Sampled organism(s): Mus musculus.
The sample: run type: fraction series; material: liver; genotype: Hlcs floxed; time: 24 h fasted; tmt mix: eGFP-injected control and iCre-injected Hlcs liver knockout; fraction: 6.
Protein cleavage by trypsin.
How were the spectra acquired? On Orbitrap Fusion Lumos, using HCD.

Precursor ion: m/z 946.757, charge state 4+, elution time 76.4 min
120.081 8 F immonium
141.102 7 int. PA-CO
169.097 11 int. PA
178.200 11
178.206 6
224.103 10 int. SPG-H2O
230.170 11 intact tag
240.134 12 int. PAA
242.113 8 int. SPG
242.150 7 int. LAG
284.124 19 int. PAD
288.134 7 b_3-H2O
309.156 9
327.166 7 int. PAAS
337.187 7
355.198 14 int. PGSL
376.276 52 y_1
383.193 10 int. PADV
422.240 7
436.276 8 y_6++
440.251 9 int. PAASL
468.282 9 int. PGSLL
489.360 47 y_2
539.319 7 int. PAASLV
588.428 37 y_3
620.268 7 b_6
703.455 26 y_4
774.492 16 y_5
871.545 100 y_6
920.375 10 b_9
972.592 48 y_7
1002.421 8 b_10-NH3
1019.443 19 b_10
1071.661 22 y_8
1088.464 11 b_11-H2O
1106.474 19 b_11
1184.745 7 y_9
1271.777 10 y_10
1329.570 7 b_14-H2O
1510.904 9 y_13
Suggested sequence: ASFANEDGQVSPGSLLLAGAIAGM(+15.99)PAASLVTPADVIK(+229.16)
Confidence: 0.75
Also possible: ASFANEDGQVSP(+15.99)GSLLLAGAIAGMPAASLVTPADVIK(+229.16) 0.10
Protein match: Electrogenic aspartate/glutamate antiporter SLC25A13, mitochondrial (Slc25a13, Q9QXX4)